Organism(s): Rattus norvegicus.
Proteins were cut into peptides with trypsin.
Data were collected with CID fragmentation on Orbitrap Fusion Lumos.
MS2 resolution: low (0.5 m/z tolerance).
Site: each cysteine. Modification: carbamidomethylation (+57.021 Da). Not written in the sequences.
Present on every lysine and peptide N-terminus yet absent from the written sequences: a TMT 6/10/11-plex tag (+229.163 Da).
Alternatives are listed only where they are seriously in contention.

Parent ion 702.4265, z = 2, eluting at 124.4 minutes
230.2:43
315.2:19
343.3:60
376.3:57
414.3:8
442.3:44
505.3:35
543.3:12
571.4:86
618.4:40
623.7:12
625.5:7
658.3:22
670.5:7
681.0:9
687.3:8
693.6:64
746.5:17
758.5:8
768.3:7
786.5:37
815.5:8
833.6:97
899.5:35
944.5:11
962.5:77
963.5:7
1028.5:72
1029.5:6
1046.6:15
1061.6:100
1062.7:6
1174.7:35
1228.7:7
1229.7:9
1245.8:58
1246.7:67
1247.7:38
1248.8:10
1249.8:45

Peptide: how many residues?
Number of residues: 8.

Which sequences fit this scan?
1. LVESQLEK (prob. 99%)

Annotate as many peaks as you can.
376.3: y1, 505.3: y2, 618.4: y3, 746.5: y4, 833.6: y5, 962.5: y6, 1061.6: y7, 343.3: b1, 442.3: b2, 571.4: b3, 658.3: b4, 786.5: b5, 899.5: b6, 1028.5: b7, 815.5: y5-H2O, 944.5: y6-H2O, 768.3: b5-H2O, 315.2: a1, 414.3: a2, 543.3: a3, 758.5: a5, 693.6: p-H2O++, 963.5: y6 iso1, 1029.5: b7 iso1, 1062.7: y7 iso1